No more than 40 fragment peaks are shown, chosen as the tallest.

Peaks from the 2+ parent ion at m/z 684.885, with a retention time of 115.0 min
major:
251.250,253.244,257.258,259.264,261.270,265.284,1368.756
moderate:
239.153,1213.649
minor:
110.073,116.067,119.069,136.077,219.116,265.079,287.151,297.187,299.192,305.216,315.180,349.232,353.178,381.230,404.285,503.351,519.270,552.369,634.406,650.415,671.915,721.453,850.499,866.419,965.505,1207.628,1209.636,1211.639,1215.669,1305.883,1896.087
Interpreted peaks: 305.216 intact tag, 404.285 b1, 503.351 b2, 519.270 y4, 650.415 b3, 721.453 b4, 850.499 b5, 866.419 y7, 965.505 y8, 1368.756 precursor
Peptide call: [TMTpro]-VVFAELAC[Carbamidomethyl]R
Confidence in the match: fairly high
Could also be: none
PTMs: a TMTpro tag on the N-terminus and carbamidomethylation on C8; Monoisotopic mass: 1367.7556 Da; Intensity explained: 11%; Residues the ladder does not order: L6-R9

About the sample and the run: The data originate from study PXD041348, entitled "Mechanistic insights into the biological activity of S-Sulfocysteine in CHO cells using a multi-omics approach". Derived from Cricetulus griseus. The peptides result from digestion with trypsin. The experiment used timsTOF Pro as its mass spectrometer.